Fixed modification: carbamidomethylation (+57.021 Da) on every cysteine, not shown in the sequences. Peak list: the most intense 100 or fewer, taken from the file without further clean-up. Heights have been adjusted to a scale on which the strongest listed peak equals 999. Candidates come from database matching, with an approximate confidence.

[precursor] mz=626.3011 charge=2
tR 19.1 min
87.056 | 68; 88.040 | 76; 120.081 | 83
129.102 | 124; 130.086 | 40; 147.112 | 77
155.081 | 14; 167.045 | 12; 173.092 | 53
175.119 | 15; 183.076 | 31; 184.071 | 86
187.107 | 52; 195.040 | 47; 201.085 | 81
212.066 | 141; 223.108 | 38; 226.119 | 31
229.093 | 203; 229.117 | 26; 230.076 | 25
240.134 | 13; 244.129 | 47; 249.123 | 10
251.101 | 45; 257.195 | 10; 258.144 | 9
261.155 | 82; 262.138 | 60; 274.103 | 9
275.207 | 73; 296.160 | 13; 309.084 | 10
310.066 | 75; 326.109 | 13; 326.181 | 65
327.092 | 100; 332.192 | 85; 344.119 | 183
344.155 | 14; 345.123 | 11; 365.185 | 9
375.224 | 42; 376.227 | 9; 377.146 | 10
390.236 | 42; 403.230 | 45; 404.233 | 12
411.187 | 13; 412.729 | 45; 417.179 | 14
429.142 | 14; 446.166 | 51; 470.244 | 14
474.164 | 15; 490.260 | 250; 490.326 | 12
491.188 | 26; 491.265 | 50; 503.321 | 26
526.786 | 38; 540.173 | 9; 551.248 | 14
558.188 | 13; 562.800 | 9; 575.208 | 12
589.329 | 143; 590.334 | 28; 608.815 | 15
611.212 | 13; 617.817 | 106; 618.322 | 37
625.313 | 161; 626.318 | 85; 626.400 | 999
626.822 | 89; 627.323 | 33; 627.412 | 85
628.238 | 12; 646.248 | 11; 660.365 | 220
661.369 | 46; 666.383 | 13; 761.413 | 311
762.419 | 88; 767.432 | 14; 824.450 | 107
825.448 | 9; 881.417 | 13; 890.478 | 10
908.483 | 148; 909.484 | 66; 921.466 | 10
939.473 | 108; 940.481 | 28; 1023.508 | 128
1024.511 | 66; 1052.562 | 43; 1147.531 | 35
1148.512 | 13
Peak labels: a1+ at 87.06 | immonium D at 88.04 | immonium F at 120.08 | y1-H2O+ at 129.10 | y1-NH3+ at 130.09 | y1+ at 147.11 | int. TA-H2O at 155.08 | int. TA at 173.09 | int. VS at 187.11 | b2-NH3+ at 212.07 | b2+ at 229.09 | int. ND at 230.08 | int. AVS-H2O at 240.13 | y2-NH3+ at 244.13 | int. FT at 249.12 | int. AVS at 258.14 | y2+ at 261.16 | b3-H2O+ at 326.11 | b3-NH3+ at 327.09 | y3+ at 332.19 | b3+ at 344.12 | int. SAAN at 344.16 | b3+ M+1 at 345.12 | int. NDF at 377.15 | y4+ at 403.23 | y4+ M+1 at 404.23 | b4-NH3+ at 474.16 | y5+ at 490.26 | b4+ at 491.19 | y5+ M+1 at 491.27 | b5-NH3+ at 575.21 | y6+ at 589.33 | y6+ M+1 at 590.33 | b6-NH3+ at 646.25 | y7+ at 660.37 | y7+ M+1 at 661.37 | y8+ at 761.41 | y8+ M+1 at 762.42 | y9-H2O+ at 890.48 | y9+ at 908.48 | y9+ M+1 at 909.48 | y10+ at 1023.51 | y10+ M+1 at 1024.51
Best hit: NNDFTAVSAANK
Certainty: very high
Modified residues: none | Monoisotopic mass: 1250.5891 Da | Share of listed intensity explained: 51% | Source protein: phenylalanine--tRNA ligase (NEZAVI_LOCUS9356, A0A9P0MKZ4) | Protein positions: 145-156 | Residues whose order the peaks leave open: none
Probably mixed in: EALDGTYIDKK, charge 2, m/z 626.82; its peaks: b2+ at 201.09 | y2+ at 275.21 | y3+ at 390.24 | y4+ at 503.32 | y5+ at 666.38 | y6+ at 767.43 | y7+ at 824.45 | y8+ at 939.47 | y9+ at 1052.56

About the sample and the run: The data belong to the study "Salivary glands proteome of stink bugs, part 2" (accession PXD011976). The material is from Nezara viridula. Sample conditions: material: salivary glands; sex and stage: mature female; extract: soluble protein extract, trypsin digest. Proteins were subjected to digestion with trypsin. The instrument in this experiment was Q Exactive Plus.